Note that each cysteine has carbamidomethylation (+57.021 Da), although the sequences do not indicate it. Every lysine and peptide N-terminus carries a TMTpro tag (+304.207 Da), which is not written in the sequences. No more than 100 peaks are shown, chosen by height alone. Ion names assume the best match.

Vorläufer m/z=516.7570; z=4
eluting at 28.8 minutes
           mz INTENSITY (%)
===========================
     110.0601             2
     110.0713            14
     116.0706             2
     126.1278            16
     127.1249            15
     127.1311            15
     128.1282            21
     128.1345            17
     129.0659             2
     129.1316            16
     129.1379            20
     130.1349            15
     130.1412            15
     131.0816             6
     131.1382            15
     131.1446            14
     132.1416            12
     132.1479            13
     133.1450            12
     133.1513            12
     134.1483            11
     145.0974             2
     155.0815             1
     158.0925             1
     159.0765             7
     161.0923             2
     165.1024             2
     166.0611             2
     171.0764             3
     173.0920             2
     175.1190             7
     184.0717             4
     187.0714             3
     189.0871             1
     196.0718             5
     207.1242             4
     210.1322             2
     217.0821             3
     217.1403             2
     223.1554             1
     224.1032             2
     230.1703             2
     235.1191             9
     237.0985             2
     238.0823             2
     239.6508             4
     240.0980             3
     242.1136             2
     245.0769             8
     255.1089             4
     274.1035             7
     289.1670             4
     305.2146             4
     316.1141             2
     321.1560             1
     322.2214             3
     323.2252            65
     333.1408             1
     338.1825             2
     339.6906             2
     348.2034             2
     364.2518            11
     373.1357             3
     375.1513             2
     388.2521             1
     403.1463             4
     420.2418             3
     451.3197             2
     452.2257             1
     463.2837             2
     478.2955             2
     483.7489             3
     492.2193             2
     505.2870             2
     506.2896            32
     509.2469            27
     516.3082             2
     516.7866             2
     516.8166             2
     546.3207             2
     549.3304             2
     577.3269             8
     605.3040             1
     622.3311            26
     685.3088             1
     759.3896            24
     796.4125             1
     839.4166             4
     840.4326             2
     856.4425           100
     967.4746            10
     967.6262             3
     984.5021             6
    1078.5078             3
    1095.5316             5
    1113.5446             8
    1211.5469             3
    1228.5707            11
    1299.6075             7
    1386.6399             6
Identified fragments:
* 175.12 = y1 +R
* 338.18 = y2 +Y
* 452.23 = y3 +N
* 509.25 = y4 +G
* 622.33 = y5 +I
* 759.39 = y6 +H
* 856.44 = y7 +P
* 984.50 = y8 +Q
* 1113.54 = y9 +E
* 1228.57 = y10 +D
* 1299.61 = y11 +A
* 1386.64 = y12 +S
* 506.29 = b2 +NS
* 577.33 = b3 +A
* 158.09 = y1-NH3
* 321.16 = y2-NH3
* 492.22 = y4-NH3
* 605.30 = y5-NH3
* 839.42 = y7-NH3
* 967.47 = y8-NH3
* 1095.53 = y9-H2O
* 1211.55 = y10-NH3
* 685.31 = y12-NH3++
* 478.30 = a2
* 549.33 = a3
* 131.08 = internal-SA-CO
* 145.10 = internal-AT-CO
* 155.08 = internal-AT-H2O
* 159.08 = internal-SA
* 161.09 = internal-TS-CO
* 171.08 = internal-TS-H2O
* 173.09 = internal-AT
* 187.07 = internal-AD
* 189.09 = internal-TS
* 207.12 = internal-PH-CO
* 217.08 = internal-DE-CO
* 235.12 = internal-PH
* 245.08 = internal-DE
* 274.10 = internal-SAD
* 316.11 = internal-ADE
* 348.20 = internal-PHI
* 373.14 = internal-DEQ
* 375.15 = internal-TSAD
* 403.15 = internal-SADE
* 110.07 = imm. H
* 305.21 = whole tag
* 126.13 = reporter
* 127.12 = reporter
* 127.13 = reporter
* 128.13 = reporter
* 128.13 = reporter
* 129.13 = reporter
* 129.14 = reporter
* 130.13 = reporter
* 130.14 = reporter
* 131.14 = reporter
* 131.14 = reporter
* 132.14 = reporter
* 132.15 = reporter
* 133.15 = reporter
* 133.15 = reporter
* 134.15 = reporter
Best hit: NSATSADEQPHIGNYR
Estimated confidence: 0.99
Molecular formula: C80[13C]7H135N25[15N]2O31
Monoisotopic mass: 2062.9993 Da
Mass error: -0.2 ppm
Bond coverage: 14 of 15
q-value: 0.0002
Protein match: Serine/threonine-protein kinase MARK2 (Mark2, O08679)

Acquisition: Material from Rattus norvegicus was analysed. Recorded for this sample: material: hippocampus; time: young adult (8 weeks old at start); tmt mix: ethanol gavage and water gavage rats; fraction: 12. Proteins were cut into peptides with trypsin. Instrument | Q Exactive HF.